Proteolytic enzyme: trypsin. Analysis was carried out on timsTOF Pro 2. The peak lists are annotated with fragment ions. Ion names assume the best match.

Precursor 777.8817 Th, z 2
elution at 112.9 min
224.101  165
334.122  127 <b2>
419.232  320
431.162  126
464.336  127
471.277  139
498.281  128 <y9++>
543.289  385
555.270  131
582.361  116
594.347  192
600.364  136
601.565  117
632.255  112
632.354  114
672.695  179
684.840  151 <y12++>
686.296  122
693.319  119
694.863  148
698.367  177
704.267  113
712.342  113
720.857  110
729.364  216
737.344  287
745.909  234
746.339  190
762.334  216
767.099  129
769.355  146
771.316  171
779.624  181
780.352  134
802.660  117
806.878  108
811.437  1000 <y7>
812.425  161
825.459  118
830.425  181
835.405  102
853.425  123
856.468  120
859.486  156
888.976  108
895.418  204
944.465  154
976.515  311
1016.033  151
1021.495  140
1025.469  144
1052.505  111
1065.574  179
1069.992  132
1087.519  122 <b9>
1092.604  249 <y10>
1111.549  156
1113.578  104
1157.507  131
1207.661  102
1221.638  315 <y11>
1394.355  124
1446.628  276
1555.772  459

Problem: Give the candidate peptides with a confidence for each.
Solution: WM[Oxidation]EPAIPVFSFSK (confident, 99%)

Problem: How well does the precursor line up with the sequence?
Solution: The error is -6.4 ppm, given a calculated m/z of 777.8867.

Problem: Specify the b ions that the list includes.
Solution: b2 and b9.

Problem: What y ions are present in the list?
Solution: y7, y9, y10, y11 and y12.